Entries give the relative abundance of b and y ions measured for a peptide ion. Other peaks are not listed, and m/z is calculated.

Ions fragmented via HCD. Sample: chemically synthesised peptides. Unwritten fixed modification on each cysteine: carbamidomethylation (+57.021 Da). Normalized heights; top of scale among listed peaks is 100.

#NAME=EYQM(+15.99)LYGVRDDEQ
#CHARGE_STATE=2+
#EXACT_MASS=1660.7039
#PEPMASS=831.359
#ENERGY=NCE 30
MZ | I | Ion
:-: | :-: | :-:
147.076 | 25 | y1
293.113 | 7 | b2
421.172 | 20 | b3
491.217 | 1 | y8 2+
568.207 | 14 | b4
636.290 | 3 | b10 2+
662.274 | 45 | y5
681.291 | 6 | b5
685.306 | 3 | y11 2+
761.342 | 12 | y6
818.364 | 100 | y7
844.355 | 2 | b6
981.427 | 82 | y8
1094.511 | 37 | y9
1156.546 | 1 | b9
1241.547 | 17 | y10
1369.605 | 5 | y11
1386.599 | 2 | b11
1515.642 | 2 | b12
END

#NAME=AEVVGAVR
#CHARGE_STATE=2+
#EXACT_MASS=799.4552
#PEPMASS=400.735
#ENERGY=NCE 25
MZ | I | Ion
:-: | :-: | :-:
175.119 | 5 | y1
201.087 | 100 | b2
251.161 | 5 | y5 2+
274.187 | 3 | y2
300.155 | 41 | b3
300.695 | 10 | y6 2+
345.224 | 5 | y3
399.224 | 4 | b4
402.246 | 90 | y4
501.314 | 82 | y5
600.383 | 72 | y6
729.425 | 2 | y7
END

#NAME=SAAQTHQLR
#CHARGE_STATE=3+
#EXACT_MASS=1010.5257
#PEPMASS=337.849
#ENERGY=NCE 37
MZ | I | Ion
:-: | :-: | :-:
159.076 | 14 | b2
175.119 | 100 | y1
277.164 | 27 | y4 2+
288.203 | 24 | y2
327.688 | 6 | y5 2+
416.262 | 42 | y3
553.320 | 37 | y4
654.368 | 46 | y5
782.427 | 6 | y6
END

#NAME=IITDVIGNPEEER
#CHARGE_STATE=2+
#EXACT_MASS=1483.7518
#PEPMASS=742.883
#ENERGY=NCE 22
MZ | I | Ion
:-: | :-: | :-:
175.119 | 3 | y1
227.175 | 34 | b2
304.162 | 5 | y2
328.223 | 10 | b3
433.204 | 3 | y3
443.250 | 19 | b4
521.762 | 3 | y9 2+
542.318 | 67 | b5
562.247 | 1 | y4
629.799 | 29 | y11 2+
655.403 | 35 | b6
659.299 | 42 | y5
686.341 | 3 | y12 2+
712.424 | 8 | b7
773.342 | 23 | y6
826.467 | 10 | b8
830.364 | 100 | y7
943.448 | 60 | y8
1042.516 | 9 | y9
1157.543 | 10 | y10
1258.591 | 32 | y11
END

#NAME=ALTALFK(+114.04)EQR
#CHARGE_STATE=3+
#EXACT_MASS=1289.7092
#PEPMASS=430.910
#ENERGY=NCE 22
MZ | I | Ion
:-: | :-: | :-:
175.119 | 5 | y1
185.128 | 27 | b2
286.176 | 14 | b3
303.178 | 10 | y2
337.683 | 7 | y4 2+
357.213 | 2 | b4
411.217 | 18 | y5 2+
430.255 | 2 | b7 2+
432.220 | 19 | y3
467.759 | 37 | y6 2+
470.297 | 1 | b5
503.277 | 19 | y7 2+
553.801 | 100 | y8 2+
610.343 | 8 | y9 2+
674.358 | 17 | y4
821.426 | 26 | y5
934.510 | 13 | y6
1005.548 | 1 | y7
END

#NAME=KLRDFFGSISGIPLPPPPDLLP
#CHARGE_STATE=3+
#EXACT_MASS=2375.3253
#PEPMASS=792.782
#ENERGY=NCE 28
MZ | I | Ion
:-: | :-: | :-:
116.071 | 100 | y1
229.155 | 15 | y2
457.266 | 1 | y4
476.256 | 2 | b8 2+
513.314 | 2 | b4
532.798 | 5 | b9 2+
554.318 | 4 | y5
576.314 | 3 | b10 2+
604.825 | 13 | b11 2+
651.371 | 5 | y6
661.367 | 40 | b12 2+
709.893 | 26 | b13 2+
748.424 | 10 | y7
766.435 | 65 | b14 2+
807.451 | 6 | b6
814.962 | 25 | b15 2+
845.477 | 13 | y8
863.488 | 24 | b16 2+
912.014 | 13 | b17 2+
1018.054 | 56 | b19 2+
1055.614 | 2 | y10
1074.596 | 64 | b20 2+
1131.138 | 42 | b21 2+
1208.642 | 4 | b11
1321.726 | 13 | b12
1531.863 | 4 | b14
END